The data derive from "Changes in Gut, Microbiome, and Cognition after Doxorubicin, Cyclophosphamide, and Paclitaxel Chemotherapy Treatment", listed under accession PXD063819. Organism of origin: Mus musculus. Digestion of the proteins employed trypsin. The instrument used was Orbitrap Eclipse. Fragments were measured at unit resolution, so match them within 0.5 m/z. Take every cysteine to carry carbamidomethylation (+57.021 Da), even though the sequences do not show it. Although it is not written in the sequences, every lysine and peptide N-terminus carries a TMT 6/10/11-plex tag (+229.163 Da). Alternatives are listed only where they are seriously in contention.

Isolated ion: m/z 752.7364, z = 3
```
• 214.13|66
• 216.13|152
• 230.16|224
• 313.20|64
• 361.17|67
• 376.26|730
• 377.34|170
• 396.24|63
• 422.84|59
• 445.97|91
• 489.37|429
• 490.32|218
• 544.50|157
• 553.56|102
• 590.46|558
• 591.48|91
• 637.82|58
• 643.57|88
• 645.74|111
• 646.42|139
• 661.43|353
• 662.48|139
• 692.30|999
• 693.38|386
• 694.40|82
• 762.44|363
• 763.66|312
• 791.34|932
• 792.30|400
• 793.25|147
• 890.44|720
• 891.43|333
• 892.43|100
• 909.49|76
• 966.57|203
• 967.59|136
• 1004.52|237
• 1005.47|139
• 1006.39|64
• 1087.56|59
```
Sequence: MESDVVNTNAGFTATLK - near certain, 99%
Molecular formula: C92[13C]8H164N22[15N]2O32S
Calculated monoisotopic mass: 2255.1873 Da
Share of listed intensity explained: 82%
Bond coverage: 13 of 16
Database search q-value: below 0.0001
Precursor neutral mass: 2255.187 Da
Annotated peaks: 361.17 b1, 376.26 y1, 377.34 y1 isotope, 396.24 b5^2, 445.97 b6^2, 489.37 y2, 544.50 b8-18^2, 553.56 b8^2, 590.46 y3, 591.48 y3 isotope, 645.74 b10^2, 661.43 y4, 662.48 y4 isotope, 692.30 b4, 693.38 b4 isotope, 762.44 y5, 791.34 b5, 792.30 b5 isotope, 890.44 b6, 891.43 b6 isotope, 909.49 y6, 966.57 y7, 967.59 y7 isotope, 1004.52 b7, 1005.47 b7 isotope, 1087.56 b8-18